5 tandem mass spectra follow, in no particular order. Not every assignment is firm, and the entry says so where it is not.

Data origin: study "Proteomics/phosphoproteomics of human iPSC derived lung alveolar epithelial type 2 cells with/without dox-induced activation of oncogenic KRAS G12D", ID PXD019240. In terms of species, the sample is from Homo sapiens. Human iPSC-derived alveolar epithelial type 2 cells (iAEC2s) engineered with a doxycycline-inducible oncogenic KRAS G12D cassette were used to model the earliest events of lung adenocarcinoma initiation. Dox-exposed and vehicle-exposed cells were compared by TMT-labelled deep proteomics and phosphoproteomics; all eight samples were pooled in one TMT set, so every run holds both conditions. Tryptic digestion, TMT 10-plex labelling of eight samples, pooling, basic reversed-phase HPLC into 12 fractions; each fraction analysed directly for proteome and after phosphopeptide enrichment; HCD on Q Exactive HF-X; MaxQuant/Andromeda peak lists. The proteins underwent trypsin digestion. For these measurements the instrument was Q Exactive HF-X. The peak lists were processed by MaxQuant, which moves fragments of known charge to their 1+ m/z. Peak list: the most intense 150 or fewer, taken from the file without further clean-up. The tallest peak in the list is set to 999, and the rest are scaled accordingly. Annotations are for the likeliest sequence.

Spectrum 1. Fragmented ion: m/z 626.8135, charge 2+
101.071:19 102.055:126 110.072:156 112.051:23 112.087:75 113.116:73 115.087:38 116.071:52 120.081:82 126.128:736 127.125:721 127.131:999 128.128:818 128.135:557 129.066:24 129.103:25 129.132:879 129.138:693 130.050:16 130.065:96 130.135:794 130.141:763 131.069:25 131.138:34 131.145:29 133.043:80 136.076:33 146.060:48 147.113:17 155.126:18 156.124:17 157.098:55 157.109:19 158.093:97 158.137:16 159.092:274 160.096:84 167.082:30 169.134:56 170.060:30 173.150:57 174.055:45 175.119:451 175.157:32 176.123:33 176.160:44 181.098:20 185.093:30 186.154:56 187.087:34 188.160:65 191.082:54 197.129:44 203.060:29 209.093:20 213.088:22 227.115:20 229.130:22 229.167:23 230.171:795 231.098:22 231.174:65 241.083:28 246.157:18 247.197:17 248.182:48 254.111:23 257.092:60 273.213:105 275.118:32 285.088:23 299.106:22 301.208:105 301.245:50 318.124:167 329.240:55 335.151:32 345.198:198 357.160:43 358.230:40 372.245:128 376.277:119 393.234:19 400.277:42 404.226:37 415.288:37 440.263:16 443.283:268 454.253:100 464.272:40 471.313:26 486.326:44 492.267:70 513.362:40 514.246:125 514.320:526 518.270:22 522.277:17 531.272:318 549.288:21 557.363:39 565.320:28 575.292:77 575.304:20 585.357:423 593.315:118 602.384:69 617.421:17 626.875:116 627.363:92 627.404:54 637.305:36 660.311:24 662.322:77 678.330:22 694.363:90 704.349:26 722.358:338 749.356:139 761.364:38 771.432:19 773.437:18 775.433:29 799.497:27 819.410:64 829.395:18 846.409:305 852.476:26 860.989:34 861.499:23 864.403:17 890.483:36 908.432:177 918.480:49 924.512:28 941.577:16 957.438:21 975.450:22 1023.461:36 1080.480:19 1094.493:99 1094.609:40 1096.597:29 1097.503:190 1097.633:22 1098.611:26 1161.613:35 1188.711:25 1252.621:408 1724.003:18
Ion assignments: y1 +R (175.119), y2 +C(+57.02) (335.151), y4 +PV (531.272), y5 +E (660.311), y6 +T (761.364), y7 +F (908.432), b1 +(+229.16)-D (345.198), b2 +F (492.267), b3 +T (593.315), b4 +E (722.358), b5 +P (819.410), b6 +V (918.480), y1-18 (157.109), y1-17 (158.093), y2-17 (318.124), y4-17 (514.246), b3-18 (575.304), b4-18 (704.349), a2 (464.272), a3 (565.320), a4 (694.363), a6 (890.483), precursor (1252.621), PVC(+57.02) internal (357.160), imm. E (102.055), imm. R-17 (112.087), imm. F (120.081), imm. C(cam) (133.043), cleaved tag (230.171), tag reporter (126.128), tag reporter (127.125), tag reporter (127.131), tag reporter (128.128), tag reporter (128.135), tag reporter (129.132), tag reporter (129.138), tag reporter (130.135), tag reporter (130.141), tag reporter (131.138), tag reporter (131.145), y1+i (176.123), cleaved tag+i (231.174)
Candidate: (+229.16)-DFTEPVC(+57.02)R
Conf.: 0.99
Alternatives: none in contention
Formula: C51[13C]4H86N13[15N]O17S
Organism: Homo sapiens

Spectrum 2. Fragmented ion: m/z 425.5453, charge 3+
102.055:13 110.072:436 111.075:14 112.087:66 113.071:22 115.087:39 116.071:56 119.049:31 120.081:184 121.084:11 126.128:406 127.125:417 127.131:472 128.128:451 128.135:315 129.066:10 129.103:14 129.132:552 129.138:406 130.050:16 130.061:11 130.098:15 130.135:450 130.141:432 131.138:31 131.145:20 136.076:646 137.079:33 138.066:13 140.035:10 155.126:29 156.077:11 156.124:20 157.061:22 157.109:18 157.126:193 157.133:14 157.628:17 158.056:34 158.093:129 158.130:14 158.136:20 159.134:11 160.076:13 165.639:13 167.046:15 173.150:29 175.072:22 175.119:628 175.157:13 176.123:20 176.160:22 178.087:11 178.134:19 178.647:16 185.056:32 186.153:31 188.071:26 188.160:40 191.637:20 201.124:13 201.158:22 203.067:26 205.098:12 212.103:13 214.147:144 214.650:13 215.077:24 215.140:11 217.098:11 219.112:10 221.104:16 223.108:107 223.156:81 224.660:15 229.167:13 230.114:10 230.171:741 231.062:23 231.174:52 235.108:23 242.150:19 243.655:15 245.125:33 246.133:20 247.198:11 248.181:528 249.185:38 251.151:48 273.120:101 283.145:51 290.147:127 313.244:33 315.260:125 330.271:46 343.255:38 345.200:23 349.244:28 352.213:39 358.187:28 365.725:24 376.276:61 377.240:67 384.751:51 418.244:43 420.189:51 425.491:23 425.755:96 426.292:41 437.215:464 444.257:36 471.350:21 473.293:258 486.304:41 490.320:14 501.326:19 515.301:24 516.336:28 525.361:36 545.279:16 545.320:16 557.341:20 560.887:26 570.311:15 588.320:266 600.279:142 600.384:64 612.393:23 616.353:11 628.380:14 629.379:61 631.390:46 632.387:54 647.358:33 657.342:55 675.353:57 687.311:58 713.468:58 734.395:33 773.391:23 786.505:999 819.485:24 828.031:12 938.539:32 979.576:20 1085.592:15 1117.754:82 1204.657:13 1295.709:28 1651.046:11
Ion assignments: y1 +R (175.119), y2 +D (290.147), y3 +F (437.215), y3^2 (219.112), y4 +Y (600.279), y5 +S (687.311), b2 +K(+229.16)D (473.293), b3 +D (588.320), b4 +S (675.353), y1-18 (157.109), y1-17 (158.093), y2-17 (273.120), y3-17 (420.189), b3-18 (570.311), b4-18 (657.342), a1 (330.271), a4 (647.358), imm. R-17 (112.087), imm. F (120.081), imm. Y (136.076), cleaved tag (230.171), tag reporter (126.128), tag reporter (127.125), tag reporter (127.131), tag reporter (128.128), tag reporter (128.135), tag reporter (129.132), tag reporter (129.138), tag reporter (130.135), tag reporter (130.141), tag reporter (131.138), tag reporter (131.145), imm. F+i (121.084), imm. Y+i (137.079), y1+i (176.123), cleaved tag+i (231.174)
Candidate: K(+229.16)DDSYFDR
Conf.: 0.80
Alternatives: (+229.16)-KDDSYFDR, probability 0.15
Same sequence; the site is what is uncertain.
Organism: Homo sapiens

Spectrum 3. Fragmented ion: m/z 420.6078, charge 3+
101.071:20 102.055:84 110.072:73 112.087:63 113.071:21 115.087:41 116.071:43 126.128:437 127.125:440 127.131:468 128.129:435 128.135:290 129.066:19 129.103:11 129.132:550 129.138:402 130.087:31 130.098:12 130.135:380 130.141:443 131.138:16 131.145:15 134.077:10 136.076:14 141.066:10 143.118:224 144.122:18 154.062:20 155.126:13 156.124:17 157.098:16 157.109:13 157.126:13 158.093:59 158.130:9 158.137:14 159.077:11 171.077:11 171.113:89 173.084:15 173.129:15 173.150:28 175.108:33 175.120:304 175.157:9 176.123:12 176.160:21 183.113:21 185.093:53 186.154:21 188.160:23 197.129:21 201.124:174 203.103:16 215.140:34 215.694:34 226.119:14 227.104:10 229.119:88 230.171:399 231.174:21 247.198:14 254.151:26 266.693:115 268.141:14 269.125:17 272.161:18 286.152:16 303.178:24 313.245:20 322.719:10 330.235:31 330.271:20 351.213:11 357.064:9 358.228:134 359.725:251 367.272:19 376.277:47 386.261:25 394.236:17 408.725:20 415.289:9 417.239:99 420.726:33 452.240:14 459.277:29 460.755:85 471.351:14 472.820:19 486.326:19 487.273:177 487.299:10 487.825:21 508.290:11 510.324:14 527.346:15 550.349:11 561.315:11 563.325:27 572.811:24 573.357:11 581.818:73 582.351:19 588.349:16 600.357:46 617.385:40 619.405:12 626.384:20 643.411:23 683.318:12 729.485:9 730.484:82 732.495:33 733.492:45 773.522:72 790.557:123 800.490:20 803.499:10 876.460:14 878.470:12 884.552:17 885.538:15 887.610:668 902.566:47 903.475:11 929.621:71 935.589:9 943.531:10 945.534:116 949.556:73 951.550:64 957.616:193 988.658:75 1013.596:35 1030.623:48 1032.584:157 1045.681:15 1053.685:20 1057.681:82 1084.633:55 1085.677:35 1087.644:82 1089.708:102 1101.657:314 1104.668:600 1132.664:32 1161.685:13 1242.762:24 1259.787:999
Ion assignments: y1 +K(+229.16) (376.277), y2^2 +K(+229.16) (367.272), y3 +G (790.557), y4 +P (887.610), y5 +T (988.658), y6 +T (1089.708), b2 +AV (171.113), b3 +T (272.161), b3-18 (254.151), a2 (143.118), cleaved tag (230.171), tag reporter (126.128), tag reporter (127.125), tag reporter (127.131), tag reporter (128.129), tag reporter (128.135), tag reporter (129.132), tag reporter (129.138), tag reporter (130.135), tag reporter (130.141), tag reporter (131.138), tag reporter (131.145), a2+i (144.122), cleaved tag+i (231.174)
Candidate: AVTTPGK(+229.16)K(+229.16)
Conf.: 0.99
Alternatives: none in contention
Formula: C51[13C]8H104N12[15N]2O15
Organism: Homo sapiens

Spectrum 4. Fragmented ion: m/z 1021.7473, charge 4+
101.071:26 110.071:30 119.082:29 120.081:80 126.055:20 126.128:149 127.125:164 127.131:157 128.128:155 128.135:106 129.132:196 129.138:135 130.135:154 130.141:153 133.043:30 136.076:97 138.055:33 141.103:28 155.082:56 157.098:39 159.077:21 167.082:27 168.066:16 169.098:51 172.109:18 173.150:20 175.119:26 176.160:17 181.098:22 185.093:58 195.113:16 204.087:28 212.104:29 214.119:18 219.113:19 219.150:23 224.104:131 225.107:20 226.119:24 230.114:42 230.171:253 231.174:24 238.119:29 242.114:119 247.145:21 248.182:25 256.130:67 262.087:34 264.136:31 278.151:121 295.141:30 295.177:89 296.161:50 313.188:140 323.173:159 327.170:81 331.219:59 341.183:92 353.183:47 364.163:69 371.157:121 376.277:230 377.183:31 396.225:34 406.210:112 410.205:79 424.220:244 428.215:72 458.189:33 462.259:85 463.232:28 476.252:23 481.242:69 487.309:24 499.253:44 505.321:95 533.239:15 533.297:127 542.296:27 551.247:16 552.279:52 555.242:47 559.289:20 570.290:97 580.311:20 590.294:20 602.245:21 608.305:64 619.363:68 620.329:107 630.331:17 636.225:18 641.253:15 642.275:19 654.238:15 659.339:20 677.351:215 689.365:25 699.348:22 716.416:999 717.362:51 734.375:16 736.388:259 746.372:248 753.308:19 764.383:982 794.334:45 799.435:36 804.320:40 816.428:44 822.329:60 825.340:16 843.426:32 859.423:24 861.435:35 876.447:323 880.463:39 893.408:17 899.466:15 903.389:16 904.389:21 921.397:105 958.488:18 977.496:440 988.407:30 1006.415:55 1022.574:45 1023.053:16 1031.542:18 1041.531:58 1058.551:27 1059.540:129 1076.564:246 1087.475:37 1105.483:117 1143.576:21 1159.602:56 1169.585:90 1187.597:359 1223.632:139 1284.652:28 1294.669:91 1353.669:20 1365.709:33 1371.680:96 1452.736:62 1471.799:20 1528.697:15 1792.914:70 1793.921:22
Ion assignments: y1 +K(+229.16) (376.277), y2 +E (505.321), y3 +N (619.363), y4 +P (716.416), y5 +C(+57.02) (876.447), y6 +T (977.496), y7 +V (1076.564), y8 +F (1223.632), y9 +A (1294.669), y10 +A (1365.709), y11 +S (1452.736), y15 (1792.914), b1 +(+229.16)-T (331.219), b2 +M (462.259), b3 +A (533.297), b4 +S (620.329), b5 +G (677.351), b6 +S (764.383), b7 +P (861.435), b8 +P (958.488), b9 +T (1059.540), b10 +Q (1187.597), b11 +P (1284.652), b12 +S (1371.680), y2-18 (487.309), y5-17 (859.423), y7-18 (1058.551), b5-18 (659.339), b6-18 (746.372), b7-18 (843.426), b9-18 (1041.531), b10-18 (1169.585), b12-18 (1353.669), a6 (736.388), a9 (1031.542), a10 (1159.602), PA-28 internal (141.103), PG internal (155.082), SP-28 internal (157.098), AS internal (159.077), SP-18 internal (167.082), PA internal (169.098), SP internal (185.093), PP internal (195.113), PN internal (212.104), AF internal (219.113), FV-28 internal (219.150), GSP-18 internal (224.104), QP internal (226.119), TQ internal (230.114), SPA-18 internal (238.119), GSP internal (242.114), FV internal (247.145), SPA internal (256.130), TC(+57.02) internal (262.087), PPT-18 internal (278.151), PPT internal (296.161), PTQ internal (327.170), VPGS internal (341.183), PSPA internal (353.183), PASD internal (371.157), SAAF internal (377.183), QPSP internal (410.205), PPTQ internal (424.220), PGSVS internal (428.215), PASDS internal (458.189), PGSVSA internal (499.253), PSPASD internal (555.242), PPTQPS internal (608.305), imm. Q (101.071), imm. F (120.081), imm. C(cam) (133.043), imm. Y (136.076), cleaved tag (230.171), tag reporter (126.128), tag reporter (127.125), tag reporter (127.131), tag reporter (128.128), tag reporter (128.135), tag reporter (129.132), tag reporter (129.138), tag reporter (130.135), tag reporter (130.141), GSP-18 internal+i (225.107), cleaved tag+i (231.174), y15+i (1793.921)
Candidate: (+229.16)-TMASGSPPTQPSPASDSGSGYVPGSVSAAFVTC(+57.02)PNEK(+229.16)
Conf.: 0.99
Alternatives: none in contention
Formula: C169[13C]8H277N43[15N]2O61S2
Organism: Homo sapiens

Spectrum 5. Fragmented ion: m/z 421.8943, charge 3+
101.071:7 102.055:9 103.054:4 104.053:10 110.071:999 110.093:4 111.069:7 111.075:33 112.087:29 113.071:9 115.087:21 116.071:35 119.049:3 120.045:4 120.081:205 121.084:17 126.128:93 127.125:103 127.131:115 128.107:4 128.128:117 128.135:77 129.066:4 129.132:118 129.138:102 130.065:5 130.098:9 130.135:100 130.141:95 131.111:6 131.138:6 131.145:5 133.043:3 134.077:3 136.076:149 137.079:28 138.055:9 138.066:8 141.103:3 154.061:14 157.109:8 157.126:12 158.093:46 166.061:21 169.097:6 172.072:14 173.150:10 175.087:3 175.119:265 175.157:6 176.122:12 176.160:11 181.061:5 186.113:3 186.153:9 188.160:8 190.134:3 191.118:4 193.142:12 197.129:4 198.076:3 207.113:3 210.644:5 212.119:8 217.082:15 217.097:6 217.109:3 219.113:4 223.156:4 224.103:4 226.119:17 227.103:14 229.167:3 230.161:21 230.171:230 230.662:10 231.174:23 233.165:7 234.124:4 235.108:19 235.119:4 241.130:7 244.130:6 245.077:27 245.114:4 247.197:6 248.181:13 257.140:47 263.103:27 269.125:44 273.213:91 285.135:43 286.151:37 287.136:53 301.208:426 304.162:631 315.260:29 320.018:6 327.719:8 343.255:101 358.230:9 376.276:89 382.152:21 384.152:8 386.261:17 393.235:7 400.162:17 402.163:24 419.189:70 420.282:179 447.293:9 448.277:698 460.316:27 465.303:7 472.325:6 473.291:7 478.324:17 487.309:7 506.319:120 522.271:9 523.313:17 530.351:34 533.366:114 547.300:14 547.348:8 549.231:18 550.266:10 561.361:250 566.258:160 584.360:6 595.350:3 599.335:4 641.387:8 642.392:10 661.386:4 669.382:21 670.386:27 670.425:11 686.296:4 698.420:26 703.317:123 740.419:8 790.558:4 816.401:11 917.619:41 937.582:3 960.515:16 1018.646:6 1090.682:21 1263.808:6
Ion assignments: y1 +R (175.119), y2 +E (304.162), y3 +D (419.189), y4 +F (566.258), y5 +H (703.317), y5^3 (235.108), y6 +I (816.401), b1 +(+229.16)-A (301.208), b2 +F (448.277), b3 +I (561.361), b4 +H (698.420), b6 +FD (960.515), y1-18 (157.109), y1-17 (158.093), y2-18 (286.151), y2-17 (287.136), y3-17 (402.163), y4-17 (549.231), y5-17 (686.296), a1 (273.213), a2 (420.282), a3 (533.366), a4 (670.425), DE-28 internal (217.082), DE internal (245.077), HF-28 internal (257.140), FD internal (263.103), HF internal (285.135), HFD internal (400.162), imm. E (102.055), imm. H (110.071), imm. R-17 (112.087), imm. F (120.081), cleaved tag (230.171), tag reporter (126.128), tag reporter (127.125), tag reporter (127.131), tag reporter (128.128), tag reporter (128.135), tag reporter (129.132), tag reporter (129.138), tag reporter (130.135), tag reporter (130.141), tag reporter (131.138), tag reporter (131.145), imm. H+i (111.075), imm. F+i (121.084), y1+i (176.122), cleaved tag+i (231.174)
Candidate: (+229.16)-AFIHFDER
Conf.: 0.99
Alternatives: none in contention
Formula: C56[13C]4H87N14[15N]O15
Organism: Homo sapiens